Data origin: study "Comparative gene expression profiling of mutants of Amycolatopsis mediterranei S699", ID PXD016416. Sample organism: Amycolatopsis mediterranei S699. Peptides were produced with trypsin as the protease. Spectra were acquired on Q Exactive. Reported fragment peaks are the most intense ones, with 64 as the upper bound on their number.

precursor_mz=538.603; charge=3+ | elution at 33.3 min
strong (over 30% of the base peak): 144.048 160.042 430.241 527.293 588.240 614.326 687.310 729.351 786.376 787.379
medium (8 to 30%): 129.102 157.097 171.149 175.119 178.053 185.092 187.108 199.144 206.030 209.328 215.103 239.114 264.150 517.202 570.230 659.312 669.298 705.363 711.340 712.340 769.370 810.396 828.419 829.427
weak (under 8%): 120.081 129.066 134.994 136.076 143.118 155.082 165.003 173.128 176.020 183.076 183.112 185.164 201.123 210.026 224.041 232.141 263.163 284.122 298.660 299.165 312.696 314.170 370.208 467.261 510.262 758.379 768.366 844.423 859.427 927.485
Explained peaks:
175.119,y1
232.141,y2
430.241,y4
527.293,y5
264.150,y5²⁺
614.326,y6
729.351,y7
828.419,y8
927.485,y9
239.114,b2
517.202,b4
588.240,b5
687.310,b6
786.376,b7
510.262,y5-NH3
298.660,y6-H2O²⁺
711.340,y7-H2O
570.230,b5-H2O
669.298,b6-H2O
768.366,b7-H2O
659.312,a6
758.379,a7
157.097,int(SP-CO)
171.149,int(VV-CO)
185.092,int(SP)
187.108,int(VD-CO)
199.144,int(VV)
215.103,int(VD)
314.170,int(VVD)
136.076,imm Y
787.379,b7 iso1
829.427,y8 iso1
Match: HTYDAVVVDSPPTGR (confident, 99%)
Formula: C70H108N20O24 | Share of listed intensity explained: 71% | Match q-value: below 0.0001 | Protein match: Anion-transporting ATPase (RAM_45410, A0A9R0P726) | Organism: Amycolatopsis mediterranei | Stretches of unproven order: H1-T2, Y3-D4, P12-T13